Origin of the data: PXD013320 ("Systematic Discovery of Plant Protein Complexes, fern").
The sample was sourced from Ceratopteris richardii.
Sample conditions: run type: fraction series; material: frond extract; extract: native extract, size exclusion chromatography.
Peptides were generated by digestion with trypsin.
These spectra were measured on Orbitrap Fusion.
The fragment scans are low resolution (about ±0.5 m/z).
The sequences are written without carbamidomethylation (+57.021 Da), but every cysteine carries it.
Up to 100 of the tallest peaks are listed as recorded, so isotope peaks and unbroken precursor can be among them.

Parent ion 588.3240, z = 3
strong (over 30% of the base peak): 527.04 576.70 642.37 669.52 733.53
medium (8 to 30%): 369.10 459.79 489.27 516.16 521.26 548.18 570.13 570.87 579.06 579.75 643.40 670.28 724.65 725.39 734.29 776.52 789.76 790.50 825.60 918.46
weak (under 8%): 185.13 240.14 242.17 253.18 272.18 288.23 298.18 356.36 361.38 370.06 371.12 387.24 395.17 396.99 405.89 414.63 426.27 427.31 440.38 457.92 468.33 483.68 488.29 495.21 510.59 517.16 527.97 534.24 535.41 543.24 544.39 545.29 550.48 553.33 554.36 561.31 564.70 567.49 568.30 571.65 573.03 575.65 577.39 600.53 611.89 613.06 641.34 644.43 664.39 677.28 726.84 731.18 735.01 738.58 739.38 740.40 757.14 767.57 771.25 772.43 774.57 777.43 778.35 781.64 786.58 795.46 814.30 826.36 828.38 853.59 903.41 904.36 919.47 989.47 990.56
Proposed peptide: LAIQN(deam)GAAGIIVSNHGAR [20%] / LAIQNGAAGIIVSN(deam)HGAR [15%]
Positional isomers that this scan does not fully resolve.
Neutral mass: 1761.950 Da
Fragment annotation for the first candidate:
185.13: b2
298.18: b3
426.27: b4
440.38: y4
489.27: y15+++
527.04: y16+++
548.18: y11++
554.36: y5
669.52: y14++
733.53: y15++
789.76: y16++
825.60: y17++
853.59: y8